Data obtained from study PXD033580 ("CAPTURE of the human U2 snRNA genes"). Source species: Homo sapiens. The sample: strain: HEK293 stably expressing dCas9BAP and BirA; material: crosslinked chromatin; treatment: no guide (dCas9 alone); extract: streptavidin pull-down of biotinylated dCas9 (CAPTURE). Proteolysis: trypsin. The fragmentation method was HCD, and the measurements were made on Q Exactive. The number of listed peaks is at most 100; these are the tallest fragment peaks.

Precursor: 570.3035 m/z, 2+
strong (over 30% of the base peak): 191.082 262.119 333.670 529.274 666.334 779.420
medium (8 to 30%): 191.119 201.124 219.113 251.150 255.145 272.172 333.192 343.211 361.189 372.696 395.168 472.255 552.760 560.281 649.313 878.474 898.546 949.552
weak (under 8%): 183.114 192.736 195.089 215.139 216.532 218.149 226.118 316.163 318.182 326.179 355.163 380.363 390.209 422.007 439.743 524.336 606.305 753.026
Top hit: (carb)-FAVLHGEAPR
Conf.: fairly confident, 90%
Other candidates: none
Mods: carbamylation on the N-terminus
Calculated mass: 1138.5883 Da
Precursor mass error: +3.6 ppm
Share of listed intensity explained: 77%
Measured neutral mass: 1138.592 Da
Order not shown by the fragments: P9-R10
Fragment assignments:
191.082  b1
195.089  int HG
251.150  int LH
255.145  y2-NH3
262.119  b2
272.172  y2
326.179  y3-NH3
333.192  a3
333.670  y6^2
343.211  y3
355.163  int GEAP
361.189  b3
390.209  y7^2
395.168  int HGEA
439.743  y8^2
472.255  y4
529.274  y5
649.313  y6-NH3
666.334  y6
779.420  y7